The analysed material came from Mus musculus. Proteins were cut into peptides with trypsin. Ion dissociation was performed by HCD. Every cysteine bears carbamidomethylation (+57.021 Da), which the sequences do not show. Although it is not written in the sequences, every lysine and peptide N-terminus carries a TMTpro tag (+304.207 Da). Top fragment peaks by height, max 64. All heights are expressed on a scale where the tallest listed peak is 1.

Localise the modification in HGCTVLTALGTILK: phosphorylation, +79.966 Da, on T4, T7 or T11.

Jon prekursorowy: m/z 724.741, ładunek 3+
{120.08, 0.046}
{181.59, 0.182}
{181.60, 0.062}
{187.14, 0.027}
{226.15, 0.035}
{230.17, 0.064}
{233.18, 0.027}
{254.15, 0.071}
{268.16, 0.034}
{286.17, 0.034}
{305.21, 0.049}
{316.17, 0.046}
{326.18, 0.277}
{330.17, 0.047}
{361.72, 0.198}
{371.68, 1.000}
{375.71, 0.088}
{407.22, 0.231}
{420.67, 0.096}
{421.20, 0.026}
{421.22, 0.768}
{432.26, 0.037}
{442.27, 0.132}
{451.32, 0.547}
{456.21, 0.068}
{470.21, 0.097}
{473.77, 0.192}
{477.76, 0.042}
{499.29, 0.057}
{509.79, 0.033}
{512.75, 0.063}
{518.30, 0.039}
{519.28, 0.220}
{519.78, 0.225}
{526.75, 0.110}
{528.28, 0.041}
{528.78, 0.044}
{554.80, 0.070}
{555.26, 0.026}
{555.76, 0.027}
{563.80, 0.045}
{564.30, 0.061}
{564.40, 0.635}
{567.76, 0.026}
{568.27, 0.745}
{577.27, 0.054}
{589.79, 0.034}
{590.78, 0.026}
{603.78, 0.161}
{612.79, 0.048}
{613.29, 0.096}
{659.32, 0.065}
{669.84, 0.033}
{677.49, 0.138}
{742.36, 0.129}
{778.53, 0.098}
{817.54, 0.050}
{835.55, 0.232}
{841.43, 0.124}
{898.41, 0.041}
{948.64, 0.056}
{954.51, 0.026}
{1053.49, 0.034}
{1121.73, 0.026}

The modification lies on T4, hence HGCT(ph)VLTALGTILK. T4 accounts for b4++ at 420.67, b5++ at 470.21 and b6++ at 526.75, which T7 cannot do. Localization to T4 is in line with b6++ at 526.75, y4+ at 778.53 and y5+ at 835.55; localization to T11 is not.

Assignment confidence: 99%
Peak identities:
268.16	int(LTA-H2O)
286.17	int(LTA)
305.21	whole tag
330.17	b3++
371.68	b4-H3PO4++
420.67	b4++
421.22	b5-H3PO4++
442.27	b1+
451.32	y1+
470.21	b5++
477.76	b6-H3PO4++
499.29	b2+
526.75	b6++
528.28	b7-H3PO4++
528.78	b7-H3PO4++ isotope
563.80	b8-H3PO4++
564.30	b8-H3PO4++ isotope
564.40	y2+
568.27	b7-H2O++
577.27	b7++
603.78	b8-H2O++
612.79	b8++
659.32	b3+
677.49	y3+
742.36	b4-H3PO4+
778.53	y4+
817.54	y5-H2O+
835.55	y5+
841.43	b5-H3PO4+
948.64	y6+
954.51	b6-H3PO4+